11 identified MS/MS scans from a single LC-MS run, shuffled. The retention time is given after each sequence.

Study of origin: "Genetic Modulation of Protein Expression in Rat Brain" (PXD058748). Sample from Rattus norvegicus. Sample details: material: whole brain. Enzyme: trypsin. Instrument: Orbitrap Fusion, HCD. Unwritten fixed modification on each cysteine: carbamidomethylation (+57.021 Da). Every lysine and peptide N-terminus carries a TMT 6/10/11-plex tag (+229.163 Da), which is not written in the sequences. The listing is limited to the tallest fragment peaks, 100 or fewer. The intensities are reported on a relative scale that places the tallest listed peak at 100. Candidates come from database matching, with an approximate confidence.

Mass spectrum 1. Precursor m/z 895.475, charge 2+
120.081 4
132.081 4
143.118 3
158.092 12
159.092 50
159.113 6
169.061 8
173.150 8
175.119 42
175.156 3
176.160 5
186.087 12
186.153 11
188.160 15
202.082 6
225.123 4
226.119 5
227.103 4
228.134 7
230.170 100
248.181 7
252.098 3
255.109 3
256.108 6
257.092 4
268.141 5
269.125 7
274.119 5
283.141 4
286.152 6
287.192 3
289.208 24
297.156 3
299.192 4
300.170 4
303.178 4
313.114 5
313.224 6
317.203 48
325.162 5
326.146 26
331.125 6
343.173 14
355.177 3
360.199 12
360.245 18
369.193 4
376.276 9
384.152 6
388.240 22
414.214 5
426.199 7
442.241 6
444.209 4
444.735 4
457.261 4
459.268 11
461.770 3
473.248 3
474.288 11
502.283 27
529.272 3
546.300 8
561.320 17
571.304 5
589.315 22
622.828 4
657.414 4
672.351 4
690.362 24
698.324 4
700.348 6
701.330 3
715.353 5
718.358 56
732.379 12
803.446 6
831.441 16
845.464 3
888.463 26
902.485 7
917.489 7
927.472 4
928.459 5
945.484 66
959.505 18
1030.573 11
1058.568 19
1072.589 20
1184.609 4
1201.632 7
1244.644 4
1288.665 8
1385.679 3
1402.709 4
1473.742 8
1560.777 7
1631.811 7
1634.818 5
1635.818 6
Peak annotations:
175.119 y1 +R
303.178 y2 +Q
360.199 y3 +G
459.268 y4 +V
546.300 y5 +S
732.379 y6 +W
845.464 y7 +I
902.485 y8 +G
959.505 y9 +G
1072.589 y10 +L
1201.632 y11 +E
1288.665 y12 +S
1402.709 y13 +N
1473.742 y14 +A
317.203 b1 +S
388.240 b2 +A
502.283 b3 +N
589.315 b4 +S
718.358 b5 +E
831.441 b6 +L
888.463 b7 +G
945.484 b8 +G
1058.568 b9 +I
1244.644 b10 +W
158.092 y1-NH3
286.152 y2-NH3
343.173 y3-NH3
442.241 y4-NH3
529.272 y5-NH3
715.353 y6-NH3
1184.609 y11-NH3
1385.679 y13-NH3
571.304 b4-H2O
700.348 b5-H2O
701.330 b5-NH3
927.472 b8-H2O
928.459 b8-NH3
289.208 a1
360.245 a2
474.288 a3
561.320 a4
690.362 a5
803.446 a6
917.489 a8
1030.573 a9
186.087 int(AN)
202.082 int(NS)
228.134 int(LGG)
256.108 int(WS-H2O)
274.119 int(WS)
300.170 int(IW)
313.114 int(NSE-H2O)
331.125 int(NSE)
414.214 int(GGIW)
444.209 int(NSEL)
159.092 W immonium
230.170 cleaved tag
Peptide candidates:
1. SANSELGGIWSVGQR [near certain]
Eluted at 40.0 min

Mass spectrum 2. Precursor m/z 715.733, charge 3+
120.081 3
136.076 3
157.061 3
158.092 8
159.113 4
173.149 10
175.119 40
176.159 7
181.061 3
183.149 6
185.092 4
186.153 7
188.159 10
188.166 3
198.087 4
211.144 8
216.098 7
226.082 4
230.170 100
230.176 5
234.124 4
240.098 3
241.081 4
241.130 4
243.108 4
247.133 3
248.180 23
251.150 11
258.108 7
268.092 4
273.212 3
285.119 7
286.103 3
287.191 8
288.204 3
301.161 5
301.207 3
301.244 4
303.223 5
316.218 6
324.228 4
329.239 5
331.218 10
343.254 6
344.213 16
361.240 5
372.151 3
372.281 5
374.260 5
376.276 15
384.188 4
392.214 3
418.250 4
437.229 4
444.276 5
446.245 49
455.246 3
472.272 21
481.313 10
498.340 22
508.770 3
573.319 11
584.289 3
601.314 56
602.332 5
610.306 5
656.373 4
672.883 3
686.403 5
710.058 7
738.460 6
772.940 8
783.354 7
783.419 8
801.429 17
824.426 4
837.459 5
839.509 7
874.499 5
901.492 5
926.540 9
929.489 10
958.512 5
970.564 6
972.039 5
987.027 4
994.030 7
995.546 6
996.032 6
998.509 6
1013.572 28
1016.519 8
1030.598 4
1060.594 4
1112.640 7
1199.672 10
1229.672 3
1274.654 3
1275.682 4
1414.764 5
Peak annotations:
175.119 y1 +R
288.204 y2 +L
498.340 y4 +PL
1030.598 y9
672.883 y12++ +QSV
772.940 y14++ +LS
837.459 y15++ +E
901.492 y16++ +Q
344.213 b1 +N
472.272 b2 +Q
601.314 b3 +E
801.429 b5 +LS
929.489 b6 +Q
1016.519 b7 +S
824.426 b13++
158.092 y1-NH3
481.313 y4-NH3
738.460 y6-NH3
839.509 y7-NH3
926.540 y8-NH3
1013.572 y9-NH3
1112.640 y10-NH3
1199.672 y11-NH3
1414.764 y13-NH3
455.246 b2-NH3
584.289 b3-NH3
783.419 b5-H2O
998.509 b7-H2O
316.218 a1
444.276 a2
573.319 a3
710.058 parent-NH3+++
183.149 int(PL-CO)
198.087 int(SQ-H2O)
211.144 int(PL)
216.098 int(SQ)
240.098 int(QE-H2O)
258.108 int(QE)
324.228 int(PLL)
230.170 cleaved tag
Peptide candidates:
1. NQELSQSVSSTTRPLLR [near certain]
Eluted at 29.5 min

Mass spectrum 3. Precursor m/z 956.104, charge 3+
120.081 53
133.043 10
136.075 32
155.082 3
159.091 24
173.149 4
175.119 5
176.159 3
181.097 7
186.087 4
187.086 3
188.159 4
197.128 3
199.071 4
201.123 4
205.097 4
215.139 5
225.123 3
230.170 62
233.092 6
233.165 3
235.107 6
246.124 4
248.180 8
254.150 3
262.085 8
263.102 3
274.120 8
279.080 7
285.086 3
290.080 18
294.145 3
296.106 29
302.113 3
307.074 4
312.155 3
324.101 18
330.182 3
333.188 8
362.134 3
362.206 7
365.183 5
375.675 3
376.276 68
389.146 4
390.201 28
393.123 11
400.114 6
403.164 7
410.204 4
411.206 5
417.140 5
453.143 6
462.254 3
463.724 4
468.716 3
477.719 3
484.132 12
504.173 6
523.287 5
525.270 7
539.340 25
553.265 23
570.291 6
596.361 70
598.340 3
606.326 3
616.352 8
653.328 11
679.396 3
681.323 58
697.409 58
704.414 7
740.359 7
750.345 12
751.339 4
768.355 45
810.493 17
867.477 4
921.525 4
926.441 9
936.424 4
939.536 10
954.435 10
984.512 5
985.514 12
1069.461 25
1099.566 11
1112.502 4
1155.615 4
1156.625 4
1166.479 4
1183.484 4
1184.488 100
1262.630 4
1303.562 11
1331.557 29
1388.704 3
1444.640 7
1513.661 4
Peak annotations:
376.276 y1 +K
539.340 y2 +Y
596.361 y3 +G
697.409 y4 +T
810.493 y5 +L
939.536 y6 +E
1099.566 y7 +C
1262.630 y8 +Y
390.201 b1 +C
553.265 b2 +Y
681.323 b3 +Q
768.355 b4 +S
954.435 b5 +W
1069.461 b6 +D
1184.488 b7 +D
1331.557 b8 +F
1444.640 b9 +I
679.396 y4-H2O
921.525 y6-H2O
750.345 b4-H2O
936.424 b5-H2O
1166.479 b7-H2O
362.206 a1
525.270 a2
653.328 a3
740.359 a4
926.441 a5
1303.562 a8
197.128 int(LT-H2O)
215.139 int(LT)
235.107 int(DF-CO)
246.124 int(SW-CO)
262.085 int(CE-CO)
263.102 int(DF)
274.120 int(SW)
290.080 int(CE)
296.106 int(CY-CO)
302.113 int(WD)
324.101 int(CY)
389.146 int(SWD)
403.164 int(CEL)
417.140 int(WDD)
453.143 int(YCE)
484.132 int(CYC)
504.173 int(SWDD)
120.081 F immonium
133.043 C(cam) immonium
136.075 Y immonium
159.091 W immonium
230.170 cleaved tag
Peptide candidates:
1. CYQSWDDFICYCELTGYK [near certain]
Eluted at 59.7 min

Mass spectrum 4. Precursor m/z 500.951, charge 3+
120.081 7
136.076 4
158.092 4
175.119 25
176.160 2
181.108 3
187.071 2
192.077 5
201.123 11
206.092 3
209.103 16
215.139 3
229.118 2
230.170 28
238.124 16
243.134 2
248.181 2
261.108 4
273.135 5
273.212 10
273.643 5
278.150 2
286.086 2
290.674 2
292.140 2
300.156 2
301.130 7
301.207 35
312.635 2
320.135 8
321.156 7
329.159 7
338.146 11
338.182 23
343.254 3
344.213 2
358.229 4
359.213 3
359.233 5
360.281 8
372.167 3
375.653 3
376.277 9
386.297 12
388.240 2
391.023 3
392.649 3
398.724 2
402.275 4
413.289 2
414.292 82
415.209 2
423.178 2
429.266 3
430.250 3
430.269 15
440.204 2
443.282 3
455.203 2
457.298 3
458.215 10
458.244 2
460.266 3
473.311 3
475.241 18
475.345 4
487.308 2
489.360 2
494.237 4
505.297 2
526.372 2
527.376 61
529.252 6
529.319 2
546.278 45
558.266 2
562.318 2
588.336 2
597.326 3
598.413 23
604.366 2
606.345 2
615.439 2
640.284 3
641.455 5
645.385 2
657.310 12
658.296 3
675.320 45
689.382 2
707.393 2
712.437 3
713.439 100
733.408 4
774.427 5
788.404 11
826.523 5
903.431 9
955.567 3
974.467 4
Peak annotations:
175.119 y1 +R
338.182 y2 +Y
475.241 y3 +H
238.124 y3++
546.278 y4 +A
273.643 y4++
675.320 y5 +E
788.404 y6 +I
903.431 y7 +D
974.467 y8 +A
301.207 b1 +A
414.292 b2 +L
527.376 b3 +L
598.413 b4 +A
713.439 b5 +D
826.523 b6 +I
955.567 b7 +E
158.092 y1-NH3
321.156 y2-NH3
458.215 y3-NH3
529.252 y4-NH3
657.310 y5-H2O
658.296 y5-NH3
329.159 y5-H2O++
273.212 a1
386.297 a2
181.108 int(AH-CO)
187.071 int(AD)
201.123 int(DI-CO)
209.103 int(AH)
215.139 int(IE-CO)
229.118 int(DI)
243.134 int(IE)
273.135 int(HY-CO)
300.156 int(LAD)
301.130 int(HY)
320.135 int(EAH-H2O)
338.146 int(EAH)
372.167 int(AHY)
136.076 Y immonium
230.170 cleaved tag
Peptide candidates:
1. ALLADIEAHYR [near certain]
Eluted at 42.1 min

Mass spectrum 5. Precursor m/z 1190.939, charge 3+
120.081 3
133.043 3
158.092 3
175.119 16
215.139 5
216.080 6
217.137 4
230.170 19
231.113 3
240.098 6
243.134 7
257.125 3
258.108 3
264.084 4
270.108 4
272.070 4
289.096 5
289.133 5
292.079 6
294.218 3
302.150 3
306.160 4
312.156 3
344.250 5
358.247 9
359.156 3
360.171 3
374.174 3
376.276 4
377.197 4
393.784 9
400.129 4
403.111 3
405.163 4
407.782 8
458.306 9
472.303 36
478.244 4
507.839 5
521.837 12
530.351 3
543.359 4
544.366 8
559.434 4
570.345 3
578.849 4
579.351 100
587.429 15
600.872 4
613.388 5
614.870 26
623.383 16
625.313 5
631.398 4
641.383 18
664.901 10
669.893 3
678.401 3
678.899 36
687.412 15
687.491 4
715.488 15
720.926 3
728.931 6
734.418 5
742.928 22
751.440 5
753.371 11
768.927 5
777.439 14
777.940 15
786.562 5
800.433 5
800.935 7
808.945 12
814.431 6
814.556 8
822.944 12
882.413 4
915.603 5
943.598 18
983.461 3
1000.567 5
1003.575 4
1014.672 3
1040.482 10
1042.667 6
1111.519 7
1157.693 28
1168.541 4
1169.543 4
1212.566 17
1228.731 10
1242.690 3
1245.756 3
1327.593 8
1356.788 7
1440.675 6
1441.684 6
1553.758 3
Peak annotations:
175.119 y1 +R
306.160 y2 +M
377.197 y3 +A
478.244 y4 +T
625.313 y5 +F
753.371 y6 +Q
882.413 y7 +E
983.461 y8 +T
1040.482 y9 +G
1111.519 y10 +A
1212.566 y11 +T
1327.593 y12 +D
1440.675 y13 +L
1553.758 y14 +I
587.429 b1 +K
294.218 b1++
715.488 b2 +Q
358.247 b2++
814.556 b3 +V
407.782 b3++
943.598 b4 +E
472.303 b4++
1042.667 b5 +V
521.837 b5++
1157.693 b6 +D
579.351 b6++
1228.731 b7 +A
614.870 b7++
1356.788 b8 +Q
678.899 b8++
742.928 b9++ +Q
822.944 b10++ +C
158.092 y1-NH3
289.133 y2-NH3
360.171 y3-NH3
231.113 y4-NH3++
570.345 b6-H2O++
669.893 b8-H2O++
734.418 b9-NH3++
814.431 b10-NH3++
559.434 a1
687.491 a2
786.562 a3
915.603 a4
1014.672 a5
215.139 int(LE-CO)
240.098 int(EQ-H2O)
243.134 int(LE)
257.125 int(QQ)
258.108 int(EQ)
264.084 int(CM-CO)
289.096 int(QC)
292.079 int(CM)
359.156 int(TEQ)
374.174 int(MLE)
405.163 int(CML)
120.081 F immonium
133.043 C(cam) immonium
230.170 cleaved tag
1441.684 y13 13C
Peptide candidates:
1. KQVEVDAQQCMLEILDTAGTEQFTAMR [near certain]
Probable second peptide in the scan: GASPVPESSLTADLLSVDAFAAPSPASTASPAK (3+, m/z 1190.97): y1 376.276, y3 544.366, y4 631.398, b5 641.383, y11 1242.690
Eluted at 62.4 min

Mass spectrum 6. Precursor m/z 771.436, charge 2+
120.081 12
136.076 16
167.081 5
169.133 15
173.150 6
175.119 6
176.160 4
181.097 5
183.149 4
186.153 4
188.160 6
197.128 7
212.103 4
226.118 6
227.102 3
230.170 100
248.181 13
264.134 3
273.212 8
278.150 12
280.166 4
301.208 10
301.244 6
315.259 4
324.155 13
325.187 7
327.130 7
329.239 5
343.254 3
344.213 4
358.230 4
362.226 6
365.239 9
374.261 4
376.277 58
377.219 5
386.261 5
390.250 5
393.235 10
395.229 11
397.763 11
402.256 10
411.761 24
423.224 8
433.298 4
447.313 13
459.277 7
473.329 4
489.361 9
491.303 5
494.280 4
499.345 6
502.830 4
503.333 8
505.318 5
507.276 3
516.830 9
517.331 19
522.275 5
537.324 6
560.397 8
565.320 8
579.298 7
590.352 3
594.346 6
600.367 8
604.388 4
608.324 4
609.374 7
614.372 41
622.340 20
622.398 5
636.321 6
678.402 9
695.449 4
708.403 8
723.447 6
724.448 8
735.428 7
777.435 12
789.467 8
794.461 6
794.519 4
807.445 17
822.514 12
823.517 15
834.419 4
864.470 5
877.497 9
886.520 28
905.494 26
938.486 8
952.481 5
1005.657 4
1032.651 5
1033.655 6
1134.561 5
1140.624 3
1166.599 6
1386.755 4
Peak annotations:
376.277 y1 +K
491.303 y2 +D
604.388 y3 +L
735.428 y4 +M
864.470 y5 +E
1140.624 y7 +YL
301.208 b1 +A
402.256 b2 +T
565.320 b3 +Y
678.402 b4 +L
807.445 b5 +E
938.486 b6 +M
1166.599 b8 +LD
273.212 a1
374.261 a2
537.324 a3
136.076 Y immonium
230.170 cleaved tag
Peptide candidates:
1. ATYLEMLDK [near certain]
Eluted at 46.8 min

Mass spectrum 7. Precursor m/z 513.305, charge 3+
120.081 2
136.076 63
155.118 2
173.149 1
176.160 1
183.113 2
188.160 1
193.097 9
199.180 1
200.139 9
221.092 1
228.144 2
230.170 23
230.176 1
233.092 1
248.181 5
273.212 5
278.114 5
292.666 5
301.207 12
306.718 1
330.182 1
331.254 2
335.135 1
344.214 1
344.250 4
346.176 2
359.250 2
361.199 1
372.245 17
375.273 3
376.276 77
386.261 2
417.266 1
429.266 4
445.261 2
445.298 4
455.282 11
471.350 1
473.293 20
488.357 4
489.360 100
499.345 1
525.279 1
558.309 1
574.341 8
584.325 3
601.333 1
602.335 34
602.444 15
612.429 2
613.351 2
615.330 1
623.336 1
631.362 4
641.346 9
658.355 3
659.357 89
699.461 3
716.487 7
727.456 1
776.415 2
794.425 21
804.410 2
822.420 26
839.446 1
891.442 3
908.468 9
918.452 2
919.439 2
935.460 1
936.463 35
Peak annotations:
376.276 y1 +K
489.360 y2 +L
602.444 y3 +I
716.487 y4 +N
301.207 b1 +A
372.245 b2 +A
473.293 b3 +T
602.335 b4 +E
659.357 b5 +G
822.420 b6 +Y
936.463 b7 +N
359.250 y1-NH3
471.350 y2-H2O
699.461 y4-NH3
455.282 b3-H2O
584.325 b4-H2O
641.346 b5-H2O
804.410 b6-H2O
918.452 b7-H2O
919.439 b7-NH3
273.212 a1
344.250 a2
445.298 a3
574.341 a4
631.362 a5
794.425 a6
908.468 a7
193.097 int(GY-CO)
221.092 int(GY)
278.114 int(YN)
335.135 int(GYN)
136.076 Y immonium
230.170 cleaved tag
Peptide candidates:
1. AATEGYNILK [near certain]
Eluted at 33.8 min

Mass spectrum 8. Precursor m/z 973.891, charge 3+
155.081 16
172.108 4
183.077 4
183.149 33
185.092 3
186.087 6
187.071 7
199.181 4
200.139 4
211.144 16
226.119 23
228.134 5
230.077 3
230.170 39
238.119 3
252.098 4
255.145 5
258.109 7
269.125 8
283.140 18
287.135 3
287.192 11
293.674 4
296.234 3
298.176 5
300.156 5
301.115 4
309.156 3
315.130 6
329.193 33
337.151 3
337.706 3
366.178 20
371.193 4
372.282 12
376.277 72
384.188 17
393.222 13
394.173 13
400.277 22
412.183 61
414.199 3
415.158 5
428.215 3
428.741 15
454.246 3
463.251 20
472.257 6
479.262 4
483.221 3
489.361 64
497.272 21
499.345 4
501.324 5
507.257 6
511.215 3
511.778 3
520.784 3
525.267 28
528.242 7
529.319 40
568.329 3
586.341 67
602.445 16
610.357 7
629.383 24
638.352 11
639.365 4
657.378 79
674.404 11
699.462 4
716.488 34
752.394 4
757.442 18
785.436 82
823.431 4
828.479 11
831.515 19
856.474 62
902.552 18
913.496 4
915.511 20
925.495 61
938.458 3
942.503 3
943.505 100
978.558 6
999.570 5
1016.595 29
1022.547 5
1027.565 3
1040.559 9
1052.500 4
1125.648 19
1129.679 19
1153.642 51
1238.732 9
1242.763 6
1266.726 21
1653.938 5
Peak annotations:
376.277 y1 +K
489.361 y2 +I
602.445 y3 +I
716.488 y4 +N
831.515 y5 +D
902.552 y6 +A
1016.595 y7 +N
1129.679 y8 +I
1242.763 y9 +I
1653.938 y14
287.192 b1 +G
400.277 b2 +I
529.319 b3 +E
586.341 b4 +G
657.378 b5 +A
785.436 b6 +Q
856.474 b7 +A
943.505 b8 +S
1040.559 b9 +P
1153.642 b10 +L
1266.726 b11 +I
699.462 y4-NH3
999.570 y7-NH3
568.329 b4-H2O
639.365 b5-H2O
925.495 b8-H2O
1022.547 b9-H2O
372.282 a2
501.324 a3
629.383 a5
757.442 a6
828.479 a7
915.511 a8
1125.648 a10
1238.732 a11
155.081 int(PG)
183.149 int(PL-CO)
185.092 int(SP)
186.087 int(NA)
187.071 int(EG)
200.139 int(IN-CO)
211.144 int(PL)
226.119 int(PGA)
228.134 int(IN)
230.077 int(DN)
258.109 int(EGA)
269.125 int(QAS-H2O)
283.140 int(PGAG)
287.135 int(QAS)
298.176 int(SPL)
300.156 int(IEG)
301.115 int(NAD)
315.130 int(GAGE)
371.193 int(IEGA)
384.188 int(QASP)
412.183 int(PGAGE)
414.199 int(INAD)
415.158 int(NADN)
525.267 int(PGAGEI)
230.170 cleaved tag
Peptide candidates:
1. GIEGAQASPLIPGAGEIINADNIIK [near certain]
Eluted at 58.0 min

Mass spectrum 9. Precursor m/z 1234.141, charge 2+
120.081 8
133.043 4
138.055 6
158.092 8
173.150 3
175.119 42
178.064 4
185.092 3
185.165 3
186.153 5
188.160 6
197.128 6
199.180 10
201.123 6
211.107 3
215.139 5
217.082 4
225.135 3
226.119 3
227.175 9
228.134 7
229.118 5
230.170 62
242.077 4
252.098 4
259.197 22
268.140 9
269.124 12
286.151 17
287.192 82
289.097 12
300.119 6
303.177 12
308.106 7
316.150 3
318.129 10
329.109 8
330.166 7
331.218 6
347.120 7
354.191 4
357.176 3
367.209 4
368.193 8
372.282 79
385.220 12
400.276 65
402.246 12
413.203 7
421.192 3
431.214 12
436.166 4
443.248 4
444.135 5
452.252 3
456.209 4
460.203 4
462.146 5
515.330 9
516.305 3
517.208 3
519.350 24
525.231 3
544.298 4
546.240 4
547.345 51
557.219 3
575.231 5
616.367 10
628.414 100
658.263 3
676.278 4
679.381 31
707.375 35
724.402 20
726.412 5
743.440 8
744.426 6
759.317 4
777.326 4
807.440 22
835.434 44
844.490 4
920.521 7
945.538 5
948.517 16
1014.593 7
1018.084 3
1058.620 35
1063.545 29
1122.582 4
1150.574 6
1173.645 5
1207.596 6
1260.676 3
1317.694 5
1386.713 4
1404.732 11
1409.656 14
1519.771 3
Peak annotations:
175.119 y1 +R
303.177 y2 +Q
402.246 y3 +V
515.330 y4 +I
628.414 y5 +L
743.440 y6 +D
844.490 y7 +T
945.538 y8 +T
1058.620 y9 +L
1173.645 y10 +D
1260.676 y11 +S
1317.694 y12 +G
1404.732 y13 +S
1519.771 y14 +D
287.192 b1 +G
400.276 b2 +I
547.345 b3 +F
707.375 b4 +C
835.434 b5 +Q
948.517 b6 +I
1063.545 b7 +D
1150.574 b8 +S
1207.596 b9 +G
1409.656 b11 +SD
158.092 y1-NH3
286.151 y2-NH3
385.220 y3-NH3
726.412 y6-NH3
1386.713 y13-H2O
259.197 a1
372.282 a2
519.350 a3
679.381 a4
807.440 a5
920.521 a6
1122.582 a8
197.128 int(LT-H2O)
199.180 int(LI-CO)
201.123 int(ID-CO)
215.139 int(LT)
217.082 int(TD)
227.175 int(LI)
228.134 int(VQ)
229.118 int(ID)
289.097 int(CQ)
300.119 int(TTD-H2O)
308.106 int(FC)
316.150 int(IDS)
318.129 int(TTD)
330.166 int(DLT)
347.120 int(DSGS)
357.176 int(QID)
421.192 int(IFC)
431.214 int(DLTT)
436.166 int(FCQ)
443.248 int(TDLI)
517.208 int(CQID)
120.081 F immonium
133.043 C(cam) immonium
230.170 cleaved tag
Peptide candidates:
1. GIFCQIDSGSDLTTDLIVQR [near certain]
Eluted at 56.3 min

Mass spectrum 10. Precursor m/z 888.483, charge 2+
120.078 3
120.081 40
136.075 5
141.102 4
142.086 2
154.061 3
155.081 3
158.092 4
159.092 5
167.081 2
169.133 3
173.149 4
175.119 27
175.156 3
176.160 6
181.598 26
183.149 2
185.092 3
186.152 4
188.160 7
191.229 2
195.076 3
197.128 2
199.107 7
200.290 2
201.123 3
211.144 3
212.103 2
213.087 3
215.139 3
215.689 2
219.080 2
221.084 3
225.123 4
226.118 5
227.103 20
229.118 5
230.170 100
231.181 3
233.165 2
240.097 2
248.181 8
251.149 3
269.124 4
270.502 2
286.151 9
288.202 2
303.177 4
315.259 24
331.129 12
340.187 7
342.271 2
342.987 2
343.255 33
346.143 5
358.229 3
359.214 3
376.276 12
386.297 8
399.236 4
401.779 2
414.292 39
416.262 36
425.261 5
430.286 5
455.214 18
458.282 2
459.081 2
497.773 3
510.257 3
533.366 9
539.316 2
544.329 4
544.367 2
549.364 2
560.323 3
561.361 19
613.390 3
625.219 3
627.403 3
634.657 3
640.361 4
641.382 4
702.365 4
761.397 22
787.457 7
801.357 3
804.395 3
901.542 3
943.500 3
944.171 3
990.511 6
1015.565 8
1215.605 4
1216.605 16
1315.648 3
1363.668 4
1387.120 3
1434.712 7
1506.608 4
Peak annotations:
175.119 y1 +R
303.177 y2 +Q
416.262 y3 +L
761.397 y6 +MVD
1215.605 y10
343.255 b1 +I
414.292 b2 +A
561.361 b3 +F
787.457 b5 +PE
1015.565 b7 +LD
158.092 y1-NH3
286.151 y2-NH3
399.236 y3-NH3
315.259 a1
386.297 a2
533.366 a3
340.187 int(PEL)
346.143 int(DMV)
455.214 int(PELD)
120.081 F immonium
230.170 cleaved tag
Peptide candidates:
1. IAFPELDMVDLQR [near certain]
Eluted at 58.8 min

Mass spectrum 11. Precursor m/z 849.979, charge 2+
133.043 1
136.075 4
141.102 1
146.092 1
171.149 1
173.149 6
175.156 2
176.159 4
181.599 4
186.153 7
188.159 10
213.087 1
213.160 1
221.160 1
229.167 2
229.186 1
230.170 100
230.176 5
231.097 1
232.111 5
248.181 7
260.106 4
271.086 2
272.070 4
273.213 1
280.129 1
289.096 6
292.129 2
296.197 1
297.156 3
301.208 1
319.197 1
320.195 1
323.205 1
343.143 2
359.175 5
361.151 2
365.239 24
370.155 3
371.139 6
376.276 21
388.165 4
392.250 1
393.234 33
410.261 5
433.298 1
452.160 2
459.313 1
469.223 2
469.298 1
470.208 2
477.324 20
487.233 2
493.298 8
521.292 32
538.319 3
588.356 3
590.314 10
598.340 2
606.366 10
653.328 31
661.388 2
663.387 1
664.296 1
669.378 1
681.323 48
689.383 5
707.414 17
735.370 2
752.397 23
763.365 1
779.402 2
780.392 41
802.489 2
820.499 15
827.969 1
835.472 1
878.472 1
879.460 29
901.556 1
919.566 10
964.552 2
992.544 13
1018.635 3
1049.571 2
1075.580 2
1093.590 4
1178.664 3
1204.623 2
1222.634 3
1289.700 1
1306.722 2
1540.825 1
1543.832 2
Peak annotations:
376.276 y1 +K
477.324 y2 +T
606.366 y3 +E
707.414 y4 +T
820.499 y5 +L
919.566 y6 +V
1018.635 y7 +V
1178.664 y8 +C
1306.722 y9 +Q
393.234 b1 +Y
521.292 b2 +Q
681.323 b3 +C
780.392 b4 +V
879.460 b5 +V
992.544 b6 +L
1093.590 b7 +T
1222.634 b8 +E
459.313 y2-H2O
588.356 y3-H2O
802.489 y5-H2O
901.556 y6-H2O
1289.700 y9-NH3
664.296 b3-NH3
763.365 b4-NH3
1075.580 b7-H2O
1204.623 b8-H2O
365.239 a1
493.298 a2
653.328 a3
752.397 a4
964.552 a6
213.087 int(TE-H2O)
213.160 int(VL)
231.097 int(TE)
232.111 int(CV-CO)
260.106 int(CV)
289.096 int(QC)
359.175 int(CVV)
388.165 int(QCV)
487.233 int(QCVV)
133.043 C(cam) immonium
136.075 Y immonium
230.170 cleaved tag
Peptide candidates:
1. YQCVVLTETK [near certain]
Eluted at 33.6 min